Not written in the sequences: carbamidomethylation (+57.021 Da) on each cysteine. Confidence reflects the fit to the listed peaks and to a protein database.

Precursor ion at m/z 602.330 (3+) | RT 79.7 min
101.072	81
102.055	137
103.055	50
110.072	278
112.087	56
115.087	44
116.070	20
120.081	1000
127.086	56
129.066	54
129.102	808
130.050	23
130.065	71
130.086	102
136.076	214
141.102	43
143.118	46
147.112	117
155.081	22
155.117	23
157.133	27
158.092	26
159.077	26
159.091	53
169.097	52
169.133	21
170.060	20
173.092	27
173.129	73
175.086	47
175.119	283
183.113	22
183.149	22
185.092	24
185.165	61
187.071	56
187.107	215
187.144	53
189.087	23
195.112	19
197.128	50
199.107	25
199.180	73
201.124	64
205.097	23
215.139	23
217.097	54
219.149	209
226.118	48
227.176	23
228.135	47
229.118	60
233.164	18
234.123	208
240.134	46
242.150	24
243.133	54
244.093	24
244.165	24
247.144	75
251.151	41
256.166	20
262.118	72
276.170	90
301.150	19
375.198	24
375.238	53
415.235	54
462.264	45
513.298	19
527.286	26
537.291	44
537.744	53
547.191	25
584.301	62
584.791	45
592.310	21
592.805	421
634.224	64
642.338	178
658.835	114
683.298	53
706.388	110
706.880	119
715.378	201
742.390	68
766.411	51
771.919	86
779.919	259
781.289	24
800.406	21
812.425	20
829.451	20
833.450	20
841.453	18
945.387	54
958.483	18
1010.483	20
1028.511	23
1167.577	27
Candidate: FVFKVPEEERLQQR, very likely, 90%
PTMs: none
Formula: C82H129N23O23
Matched intensity: 36%
Bonds covered: 6 of 13
From protein: Serine/threonine-protein kinase MRCK beta (CDC42BPB, Q9Y5S2)
Location: 1556-1569
Residues whose order the peaks leave open: F1-V2, P6-E8, E9-Q13
Ions assigned:
- immonium Q, 101.072
- immonium E, 102.055
- immonium R-NH3, 112.087
- immonium F, 120.081
- y1-NH3, 158.092
- y1, 175.119
- a2, 219.149
- b2, 247.144
- internal VFK, 375.238
- y6²⁺, 415.235
- y9²⁺, 592.805
- y10²⁺, 642.338
- y11²⁺, 706.388
- y12²⁺, 779.919
- y9-NH3, 1167.577

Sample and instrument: The sample was prepared from Homo sapiens. Proteome profiling of primary human endothelial cells and fibroblasts activated with interleukin 1-beta, fractionated into secreted, cytoplasmic and nuclear proteins and quantified label-free. This dataset holds the nuclear protein fraction of untreated (control) normal human dermal fibroblasts. The sample: material: primary fibroblasts; treatment: untreated control; extract: nuclear protein fraction; method: LC-MS/MS Q Exactive, data-dependent, label-free. Digest: trypsin. Fragmentation = HCD.